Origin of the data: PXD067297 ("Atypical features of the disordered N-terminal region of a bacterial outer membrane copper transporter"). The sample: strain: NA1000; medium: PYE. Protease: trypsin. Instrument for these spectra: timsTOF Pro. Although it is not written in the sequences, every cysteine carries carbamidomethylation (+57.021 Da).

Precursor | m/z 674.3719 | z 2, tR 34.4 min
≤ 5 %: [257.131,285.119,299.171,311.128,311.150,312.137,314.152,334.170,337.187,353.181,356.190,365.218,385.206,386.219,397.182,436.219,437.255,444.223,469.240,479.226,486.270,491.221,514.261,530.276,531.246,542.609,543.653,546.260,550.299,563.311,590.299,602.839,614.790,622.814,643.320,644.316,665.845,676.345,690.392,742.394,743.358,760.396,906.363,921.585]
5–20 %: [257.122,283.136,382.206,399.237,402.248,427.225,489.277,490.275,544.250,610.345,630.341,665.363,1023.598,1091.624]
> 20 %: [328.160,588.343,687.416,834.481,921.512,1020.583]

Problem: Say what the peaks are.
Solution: y3+ +QVR at 402.248 | y4+ +S at 489.277 | y5+ +V at 588.343 | y6+ +V at 687.416 | y7+ +F at 834.481 | y8+ +S at 921.512 | y9+ +V at 1020.583 | y10+ +A at 1091.624 | y11++ +Q at 610.345 | b3+ +AGQ at 257.122 | b4+ +A at 328.160 | b5+ +V at 427.225 | b6+ +S at 514.261 | b8+ +FV at 760.396 | y12-NH3++ at 630.341 | b7-H2O+ at 643.320 | b8-H2O+ at 742.394 | b8-NH3+ at 743.358 | a5+ at 399.237 | prec-H2O++ at 665.363 | internal QAV at 299.171 | internal GQAV at 356.190

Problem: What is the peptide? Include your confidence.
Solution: AGQAVSFVVSQVR
Posterior probability: 0.99

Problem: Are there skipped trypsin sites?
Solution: No missed sites.